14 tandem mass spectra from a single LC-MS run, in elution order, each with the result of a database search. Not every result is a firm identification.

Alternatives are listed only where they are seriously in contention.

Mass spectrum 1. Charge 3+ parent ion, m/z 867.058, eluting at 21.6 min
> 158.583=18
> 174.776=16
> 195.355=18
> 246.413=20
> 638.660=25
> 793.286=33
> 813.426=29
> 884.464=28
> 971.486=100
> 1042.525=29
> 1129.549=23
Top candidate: ASNTST[Phospho]PTKGNTETSASASQTNHVK, 0.20; AS[Phospho]NTSTPTKGNTETSASASQTNHVK, 0.10; ASNTS[Phospho]TPTKGNTETSASASQTNHVK, 0.10; ASNTSTPTKGNT[Phospho]ETSASASQTNHVK, 0.05
Peak annotations, assuming the first:
971.486,y9
813.426,y7
1042.525,y10
884.464,y8
1129.549,y11

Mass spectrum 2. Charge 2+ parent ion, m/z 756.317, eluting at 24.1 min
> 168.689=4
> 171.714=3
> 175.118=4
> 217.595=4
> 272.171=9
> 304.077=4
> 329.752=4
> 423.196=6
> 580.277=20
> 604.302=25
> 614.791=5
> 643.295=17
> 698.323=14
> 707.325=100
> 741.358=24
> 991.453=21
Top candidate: AGGS[Phospho]PASYHGSTSPR, 0.99
Molecular formula: C59H91N20O25P | Matched intensity: 88% | Cleavages seen: 6 of 14
Peak annotations:
707.325,precursor-H3PO4²⁺
604.302,y6
741.358,y7
991.453,y9
580.277,y11²⁺
643.295,y13-H3PO4²⁺
272.171,y2
423.196,b6-H3PO4
614.791,y12-H3PO4²⁺
175.118,y1

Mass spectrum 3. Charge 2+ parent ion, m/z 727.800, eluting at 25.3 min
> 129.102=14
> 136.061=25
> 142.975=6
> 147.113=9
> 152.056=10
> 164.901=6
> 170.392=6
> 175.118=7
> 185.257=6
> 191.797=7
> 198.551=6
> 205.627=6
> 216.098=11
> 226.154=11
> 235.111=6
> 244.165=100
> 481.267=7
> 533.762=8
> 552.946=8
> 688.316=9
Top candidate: SQSFTHS[Phospho]PSGDPK, 0.65; SQSFTHSPS[Phospho]GDPK, 0.10; SQSFT[Phospho]HSPSGDPK, 0.05
Peak annotations, assuming the first:
244.165,y2
129.102,y1-H2O
216.098,b2
226.154,y2-H2O
688.316,b6
147.113,y1

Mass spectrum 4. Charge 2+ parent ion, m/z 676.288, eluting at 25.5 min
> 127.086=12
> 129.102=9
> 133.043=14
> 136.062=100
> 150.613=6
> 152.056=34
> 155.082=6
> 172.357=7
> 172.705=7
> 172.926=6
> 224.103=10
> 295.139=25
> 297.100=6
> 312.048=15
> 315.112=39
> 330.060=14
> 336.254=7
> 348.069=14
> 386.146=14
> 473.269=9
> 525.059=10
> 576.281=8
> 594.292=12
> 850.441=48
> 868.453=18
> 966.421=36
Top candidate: GPC[Carbamidomethyl]APAASS[Phospho]PTQK, 0.70; GPC[Carbamidomethyl]APAAS[Phospho]SPTQK, 0.20
Peak annotations, assuming the first:
315.112,b3
966.421,y9
868.453,y9-H3PO4
133.043,immonium C(cam)
386.146,b4
127.086,a2
129.102,y1-H2O
473.269,y4
297.100,b3-H2O
155.082,b2

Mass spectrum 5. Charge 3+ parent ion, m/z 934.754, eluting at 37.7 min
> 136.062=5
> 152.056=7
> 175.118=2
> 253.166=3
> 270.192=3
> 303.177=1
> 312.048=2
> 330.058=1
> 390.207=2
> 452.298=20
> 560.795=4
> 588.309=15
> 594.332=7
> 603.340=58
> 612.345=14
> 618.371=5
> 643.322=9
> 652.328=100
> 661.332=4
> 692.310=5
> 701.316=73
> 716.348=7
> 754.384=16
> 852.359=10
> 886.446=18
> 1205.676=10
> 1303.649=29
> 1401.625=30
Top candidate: RTIC[Carbamidomethyl]TFDSSGFESMS[Phospho]PIKETVSSR, 0.15; RTIC[Carbamidomethyl]TFDSSGFESMSPIKETVS[Phospho]SR, 0.05; RTIC[Carbamidomethyl]TFDSSGFESMSPIKETVSS[Phospho]R, 0.05; RTIC[Carbamidomethyl]TFDSSGFESMSPIKET[Phospho]VSSR, 0.05
Peak annotations, assuming the first:
652.328,y12-H3PO4²⁺
701.316,b12²⁺
1401.625,b12
1303.649,y12-H3PO4
692.310,b12-H2O²⁺
175.118,y1

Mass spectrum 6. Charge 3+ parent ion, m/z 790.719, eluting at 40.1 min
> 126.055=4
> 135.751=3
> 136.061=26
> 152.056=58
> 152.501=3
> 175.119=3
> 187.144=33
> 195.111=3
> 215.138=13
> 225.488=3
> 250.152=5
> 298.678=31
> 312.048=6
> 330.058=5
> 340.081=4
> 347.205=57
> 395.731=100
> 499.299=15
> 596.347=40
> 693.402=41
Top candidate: TLSS[Phospho]PSNRPSGETSVPPPPAVGR, 0.40; TLS[Phospho]SPSNRPSGETSVPPPPAVGR, 0.15; TLSSPSNRPSGETS[Phospho]VPPPPAVGR, 0.10; TLSSPS[Phospho]NRPSGETSVPPPPAVGR, 0.05
Peak annotations, assuming the first:
395.731,y8²⁺
347.205,y7²⁺
693.402,y7
596.347,y6
187.144,a2
298.678,y6²⁺
499.299,y5
215.138,b2
250.152,y5²⁺
175.119,y1
195.111,internal PP

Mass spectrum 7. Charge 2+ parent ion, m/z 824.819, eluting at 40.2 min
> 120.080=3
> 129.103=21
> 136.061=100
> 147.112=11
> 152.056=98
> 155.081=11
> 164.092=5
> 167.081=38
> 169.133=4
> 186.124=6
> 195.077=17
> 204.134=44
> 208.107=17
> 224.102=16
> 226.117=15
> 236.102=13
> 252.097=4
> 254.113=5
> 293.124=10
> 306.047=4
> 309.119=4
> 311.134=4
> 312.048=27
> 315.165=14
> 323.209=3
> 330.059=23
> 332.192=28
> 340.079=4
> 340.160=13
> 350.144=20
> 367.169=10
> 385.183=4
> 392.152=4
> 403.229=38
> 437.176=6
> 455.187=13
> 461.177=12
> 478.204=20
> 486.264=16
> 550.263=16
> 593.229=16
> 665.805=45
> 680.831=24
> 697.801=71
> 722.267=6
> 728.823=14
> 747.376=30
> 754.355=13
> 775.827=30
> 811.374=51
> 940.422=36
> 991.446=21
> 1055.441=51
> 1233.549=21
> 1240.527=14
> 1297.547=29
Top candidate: SS[Phospho]PGGQDEGGFM[Oxidation]AQGK, 0.90; S[Phospho]SPGGQDEGGFM[Oxidation]AQGK, 0.10
Molecular formula: C63H98N19O29PS | Matched intensity: 54% | Cleavages seen: 12 of 15
Peak annotations, assuming the first:
697.801,y14²⁺
811.374,y8
1055.441,y10
665.805,y14-CH4SO²⁺
204.134,y2
403.229,y4
940.422,y9
775.827,precursor-H3PO4²⁺
747.376,y8-CH4SO
1297.547,y13
332.192,y3
129.103,y1-H2O
1233.549,y13-CH4SO
991.446,y10-CH4SO
486.264,y5-CH4SO
550.263,y5
315.165,y3-NH3
1240.527,y12
455.187,internal PGGQD
340.160,internal PGGQ
754.355,y7
147.112,y1
186.124,y2-H2O
254.113,b3-H3PO4
311.134,b4-H3PO4
120.080,immonium F

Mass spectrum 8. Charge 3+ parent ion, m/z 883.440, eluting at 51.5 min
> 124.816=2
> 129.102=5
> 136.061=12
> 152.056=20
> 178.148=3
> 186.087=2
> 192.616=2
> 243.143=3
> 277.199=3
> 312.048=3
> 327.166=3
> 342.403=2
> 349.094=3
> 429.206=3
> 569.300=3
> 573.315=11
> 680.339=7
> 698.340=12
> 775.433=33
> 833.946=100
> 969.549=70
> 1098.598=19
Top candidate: ANQIS[Phospho]PSNSSLKNPQAGVPPFSSLK, 0.40; ANQISPS[Phospho]NSSLKNPQAGVPPFSSLK, 0.05; ANQISPSNS[Phospho]SLKNPQAGVPPFSSLK, 0.05; ANQISPSNSS[Phospho]LKNPQAGVPPFSSLK, 0.05
Peak annotations, assuming the first:
775.433,y7
680.339,b7-H3PO4
129.102,y1-H2O
186.087,b2

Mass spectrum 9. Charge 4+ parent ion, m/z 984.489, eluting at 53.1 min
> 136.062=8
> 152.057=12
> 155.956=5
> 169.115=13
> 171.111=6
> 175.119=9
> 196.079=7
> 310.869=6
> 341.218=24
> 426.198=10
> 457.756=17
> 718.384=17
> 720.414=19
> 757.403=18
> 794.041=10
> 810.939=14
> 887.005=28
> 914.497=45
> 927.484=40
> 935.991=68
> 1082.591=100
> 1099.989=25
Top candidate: RVEIQMPKPAEAPTAPS[Phospho]PAQTLENSEPAPVSQLQSR, 0.40; RVEIQMPKPAEAPTAPSPAQTLENS[Phospho]EPAPVSQLQSR, 0.10; RVEIQMPKPAEAPT[Phospho]APSPAQTLENSEPAPVSQLQSR, 0.05; RVEIQMPKPAEAPTAPSPAQT[Phospho]LENSEPAPVSQLQSR, 0.05
Peak annotations, assuming the first:
1082.591,y10
914.497,y8
757.403,b6
718.384,y6
457.756,y8²⁺
175.119,y1

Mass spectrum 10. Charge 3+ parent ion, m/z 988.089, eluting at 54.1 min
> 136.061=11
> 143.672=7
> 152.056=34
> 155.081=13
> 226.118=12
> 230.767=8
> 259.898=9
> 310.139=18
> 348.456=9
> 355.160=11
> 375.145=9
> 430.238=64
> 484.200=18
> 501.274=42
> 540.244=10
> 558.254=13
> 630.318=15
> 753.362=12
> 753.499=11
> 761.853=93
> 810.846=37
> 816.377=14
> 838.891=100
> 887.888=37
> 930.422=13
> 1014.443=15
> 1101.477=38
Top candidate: MPETVPQEEM[Oxidation]PGPPLNSES[Phospho]GEEAPTGR, 0.85; MPETVPQEEM[Oxidation]PGPPLNS[Phospho]ESGEEAPTGR, 0.05
Molecular formula: C119H189N32O50PS2 | Matched intensity: 79% | Cleavages seen: 7 of 26
Peak annotations, assuming the first:
838.891,y17-H3PO4²⁺
761.853,y15-H3PO4²⁺
430.238,y4
501.274,y5
1101.477,y11-H3PO4
810.846,y15²⁺
887.888,y17²⁺
484.200,internal PQEE
1014.443,y10-H3PO4
630.318,y6
816.377,y8
558.254,b5
155.081,internal PG
226.118,internal PQ
355.160,internal PQE
540.244,b5-H2O

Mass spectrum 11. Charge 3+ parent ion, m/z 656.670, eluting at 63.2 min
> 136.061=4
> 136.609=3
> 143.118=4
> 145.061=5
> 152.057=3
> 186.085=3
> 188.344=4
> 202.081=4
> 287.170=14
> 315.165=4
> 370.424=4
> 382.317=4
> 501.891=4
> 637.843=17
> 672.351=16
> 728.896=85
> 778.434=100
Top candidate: SGGIVIS[Phospho]PFRLEELTNR, 0.90
Molecular formula: C83H139N24O29P | Matched intensity: 88% | Cleavages seen: 4 of 16
Peak annotations:
778.434,y13-H3PO4²⁺
728.896,y12-H3PO4²⁺
637.843,y10²⁺
672.351,y11-H3PO4²⁺
287.170,a4
145.061,b2
202.081,b3
315.165,b4

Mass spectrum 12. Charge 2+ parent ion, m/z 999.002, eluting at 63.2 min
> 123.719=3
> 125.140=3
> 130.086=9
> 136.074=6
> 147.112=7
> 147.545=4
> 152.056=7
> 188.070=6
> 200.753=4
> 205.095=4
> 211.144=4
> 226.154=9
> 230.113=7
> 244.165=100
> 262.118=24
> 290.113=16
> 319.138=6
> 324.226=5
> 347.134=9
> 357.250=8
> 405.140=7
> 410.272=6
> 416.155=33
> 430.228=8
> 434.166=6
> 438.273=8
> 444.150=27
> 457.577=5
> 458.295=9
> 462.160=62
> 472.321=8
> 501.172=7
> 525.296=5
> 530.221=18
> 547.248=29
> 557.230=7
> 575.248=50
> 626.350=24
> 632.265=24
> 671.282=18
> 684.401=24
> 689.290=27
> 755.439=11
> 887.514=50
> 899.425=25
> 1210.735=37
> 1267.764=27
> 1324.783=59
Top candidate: GS[Phospho]YGDLGGPIITTQVTIPK, 0.99
Molecular formula: C86H142N21O31P | Matched intensity: 65% | Cleavages seen: 8 of 18
Peak annotations:
244.165,y2
462.160,b5-H3PO4
1324.783,y13
575.248,b6-H3PO4
887.514,y8
1210.735,y11
1267.764,y12
689.290,b8-H3PO4
899.425,b10-H3PO4
632.265,b7-H3PO4
290.113,b3-H3PO4
458.295,y4
130.086,y1-NH3
226.154,y2-H2O
347.134,b4-H3PO4
357.250,y3
430.228,internal TTQV
147.112,y1
230.113,internal TQ
136.074,immonium Y
324.226,internal PII
211.144,internal PI

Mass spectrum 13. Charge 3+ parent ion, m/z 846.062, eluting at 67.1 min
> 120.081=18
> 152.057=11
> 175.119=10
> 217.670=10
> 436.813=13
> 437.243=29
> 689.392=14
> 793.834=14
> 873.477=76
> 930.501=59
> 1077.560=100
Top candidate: GSGLGS[Phospho]PTSSFNSTVFGPSSLNSLR, 0.25; GSGLGSPTSSFNS[Phospho]TVFGPSSLNSLR, 0.05; GSGLGSPTSS[Phospho]FNSTVFGPSSLNSLR, 0.05; GSGLGSPTS[Phospho]SFNSTVFGPSSLNSLR, 0.05
Peak annotations, assuming the first:
1077.560,y10
873.477,y8
930.501,y9
437.243,y8²⁺
120.081,immonium F
689.392,y6
175.119,y1

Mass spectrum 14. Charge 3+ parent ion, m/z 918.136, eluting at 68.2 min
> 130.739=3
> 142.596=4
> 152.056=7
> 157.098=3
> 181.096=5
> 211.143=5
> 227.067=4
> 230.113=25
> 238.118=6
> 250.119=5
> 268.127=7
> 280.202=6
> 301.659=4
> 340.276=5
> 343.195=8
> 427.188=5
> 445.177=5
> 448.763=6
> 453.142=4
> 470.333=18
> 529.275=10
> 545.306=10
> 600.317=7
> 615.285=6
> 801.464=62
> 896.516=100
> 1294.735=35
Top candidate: TQLWASEPGT[Phospho]PPLPTSLPSQNPILK, 0.45; TQLWAS[Phospho]EPGTPPLPTSLPSQNPILK, 0.45
Peak annotations, assuming the first:
896.516,y8
801.464,y15²⁺
1294.735,y12
230.113,b2
470.333,y4
529.275,b4
343.195,b3
600.317,b5
448.763,y8²⁺
211.143,internal PL

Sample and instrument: The sample originates from Homo sapiens. The sample: material: cancer cell line. Protease: trypsin. Which instrument? Q Exactive Plus.